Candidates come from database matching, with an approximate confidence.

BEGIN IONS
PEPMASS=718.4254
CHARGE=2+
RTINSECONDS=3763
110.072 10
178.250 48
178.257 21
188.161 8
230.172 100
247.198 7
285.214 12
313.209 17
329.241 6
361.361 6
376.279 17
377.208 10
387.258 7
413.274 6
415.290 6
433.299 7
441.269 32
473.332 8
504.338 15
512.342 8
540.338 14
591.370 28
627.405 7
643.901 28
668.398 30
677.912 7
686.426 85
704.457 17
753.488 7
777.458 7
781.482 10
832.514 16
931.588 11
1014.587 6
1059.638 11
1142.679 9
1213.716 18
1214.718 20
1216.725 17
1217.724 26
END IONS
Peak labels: y1 +K[+229.1629] (376.279); y2 +Q (504.338); y3 +S (591.370); y4 +L (704.457); y5 +Q (832.514); y6 +V (931.588); y7 +Q (1059.638); b1 +[+229.1629]-M[+15.9949] (377.208); b2-64 (441.269); b3-64 (540.338); b4-64 (668.398); b5-64 (781.482); precursor-64^2 (686.426); intact tag (230.172)
Candidates:
#1 [+229.1629]-M[+15.9949]QVQLSQK[+229.1629] (confidence 99%)
Molecular formula: C56[13C]8H112N14[15N]2O18S; Calculated mass: 1434.8270 Da; Mass error: +6.4 ppm; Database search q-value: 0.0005; Protein: Coat F domain protein (Dhaf_2842, B8FXE7); Protein positions: 1-8; Taxon: Desulfitobacterium hafniense; Precursor neutral mass: 1434.836 Da

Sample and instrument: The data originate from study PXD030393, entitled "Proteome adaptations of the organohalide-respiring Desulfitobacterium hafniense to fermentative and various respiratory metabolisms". Source organism: Desulfitobacterium hafniense DCB-2. The peptides come from proteins digested with trypsin. Data were collected with HCD fragmentation on Orbitrap Fusion Lumos.